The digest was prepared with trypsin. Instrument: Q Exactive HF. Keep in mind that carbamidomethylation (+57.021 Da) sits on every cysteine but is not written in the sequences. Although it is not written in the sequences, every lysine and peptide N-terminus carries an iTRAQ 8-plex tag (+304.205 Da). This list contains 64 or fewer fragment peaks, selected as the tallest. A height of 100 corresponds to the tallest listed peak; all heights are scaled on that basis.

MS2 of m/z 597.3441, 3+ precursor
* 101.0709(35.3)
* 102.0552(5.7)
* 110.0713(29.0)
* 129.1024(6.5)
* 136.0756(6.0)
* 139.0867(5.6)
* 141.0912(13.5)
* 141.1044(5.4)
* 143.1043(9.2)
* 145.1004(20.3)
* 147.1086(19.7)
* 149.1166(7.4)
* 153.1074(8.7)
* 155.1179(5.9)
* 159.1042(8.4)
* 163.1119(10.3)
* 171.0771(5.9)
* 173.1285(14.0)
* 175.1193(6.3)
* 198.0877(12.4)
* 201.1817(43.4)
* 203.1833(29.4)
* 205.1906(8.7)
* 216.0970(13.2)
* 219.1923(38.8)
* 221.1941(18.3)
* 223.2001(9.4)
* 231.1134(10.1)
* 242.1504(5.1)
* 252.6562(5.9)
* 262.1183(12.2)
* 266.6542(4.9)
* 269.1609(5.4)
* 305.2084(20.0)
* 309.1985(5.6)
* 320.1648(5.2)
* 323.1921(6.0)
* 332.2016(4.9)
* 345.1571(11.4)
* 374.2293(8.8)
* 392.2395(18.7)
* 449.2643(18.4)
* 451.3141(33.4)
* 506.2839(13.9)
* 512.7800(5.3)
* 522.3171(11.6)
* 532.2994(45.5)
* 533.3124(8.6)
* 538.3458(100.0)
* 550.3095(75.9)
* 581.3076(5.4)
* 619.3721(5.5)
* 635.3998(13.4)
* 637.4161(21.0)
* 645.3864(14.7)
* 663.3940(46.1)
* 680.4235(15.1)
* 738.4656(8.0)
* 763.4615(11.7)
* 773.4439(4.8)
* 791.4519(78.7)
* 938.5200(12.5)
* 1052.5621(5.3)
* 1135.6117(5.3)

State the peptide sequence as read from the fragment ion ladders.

The 3+ precursor ion, m/z 597.3441, has neutral mass 1789.010 Da.

y fragments, read from the C-terminus, starting with one water and one proton (19.018):
y1 451.3141: +432.2963 = K(+304.21)
y2 538.3458: +87.0317 = S
y3 637.4161: +99.0703 = V
y4 738.4656: +101.0495 = T
Remainder from the last y ion to MH+: 1051.55 = a stretch of undetermined residues

b series read N-terminus first; origin at a proton (1.007):
b1 392.2395: +391.2322 = S with the terminal +304.21
b2 449.2643: +57.0248 = G
b3 550.3095: +101.0452 = T
b4 663.3940: +113.0845 = L/I
b5 791.4519: +128.0579 = Q
b6 938.5200: +147.0681 = F
b7 1052.5621: +114.0421 = N

The matching peptide is SGTLQFNTVSK; 1789.020 Da is its calculated mass. The steps do not tell L from I, so the letters chosen there are not shown by the ladders.

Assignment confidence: very high, 99%
Labelled peaks:
451.3141: y1
538.3458: y2
637.4161: y3
738.4656: y4
392.2395: b1
449.2643: b2
550.3095: b3
663.3940: b4
791.4519: b5
938.5200: b6
1052.5621: b7
532.2994: b3-H2O
645.3864: b4-H2O
773.4439: b5-H2O
1135.6117: b8-H2O
522.3171: a3
635.3998: a4
763.4615: a5
198.0877: internal-NT-H2O
216.0970: internal-NT
242.1504: internal-LQ
262.1183: internal-FN
101.0709: Q immonium
305.2084: whole tag